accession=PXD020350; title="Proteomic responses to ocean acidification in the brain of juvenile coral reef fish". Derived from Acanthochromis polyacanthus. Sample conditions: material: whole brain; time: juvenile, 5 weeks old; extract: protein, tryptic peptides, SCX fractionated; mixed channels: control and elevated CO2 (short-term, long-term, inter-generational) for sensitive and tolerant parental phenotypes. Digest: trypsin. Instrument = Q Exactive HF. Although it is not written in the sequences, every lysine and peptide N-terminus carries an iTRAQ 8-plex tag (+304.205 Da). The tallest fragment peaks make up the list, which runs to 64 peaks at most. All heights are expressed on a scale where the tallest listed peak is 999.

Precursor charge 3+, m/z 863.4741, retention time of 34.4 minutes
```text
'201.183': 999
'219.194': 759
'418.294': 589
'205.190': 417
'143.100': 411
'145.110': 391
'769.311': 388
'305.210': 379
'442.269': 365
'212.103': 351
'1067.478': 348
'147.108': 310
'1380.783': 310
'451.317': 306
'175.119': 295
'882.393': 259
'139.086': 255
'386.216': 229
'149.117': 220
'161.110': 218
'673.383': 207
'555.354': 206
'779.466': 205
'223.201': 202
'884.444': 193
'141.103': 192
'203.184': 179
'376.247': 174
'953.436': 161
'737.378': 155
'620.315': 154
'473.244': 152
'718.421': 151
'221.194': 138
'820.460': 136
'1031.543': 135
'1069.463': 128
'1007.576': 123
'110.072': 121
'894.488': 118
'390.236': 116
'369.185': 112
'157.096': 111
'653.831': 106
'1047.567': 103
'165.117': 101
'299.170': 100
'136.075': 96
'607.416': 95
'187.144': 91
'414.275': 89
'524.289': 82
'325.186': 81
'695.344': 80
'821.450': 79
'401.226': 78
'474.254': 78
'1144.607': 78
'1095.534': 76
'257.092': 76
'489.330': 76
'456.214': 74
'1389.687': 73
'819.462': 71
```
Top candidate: LGM[Oxidation]DFPNLPYLIDGDRK 0.99
Chemical formula: C103[13C]14H186N28[15N]2O33S
Calculated mass: 2587.3930 Da
Error: +2.9 ppm
Backbone bonds with an ion: 10 of 16
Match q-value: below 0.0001
Order not fixed by the main ion series: G2-D4, P6-N7, P9-L11, G14-D15
Identified fragments: 451.32 y1, 607.42 y2, 779.47 y4, 390.24 y4(2+), 894.49 y5, 1007.58 y6, 1380.78 y9, 418.29 b1, 737.38 b4, 884.44 b5, 1095.53 b7, 673.38 b4-CH4SO, 1031.54 b7-CH4SO, 136.08 imm. Y, 305.21 cleaved tag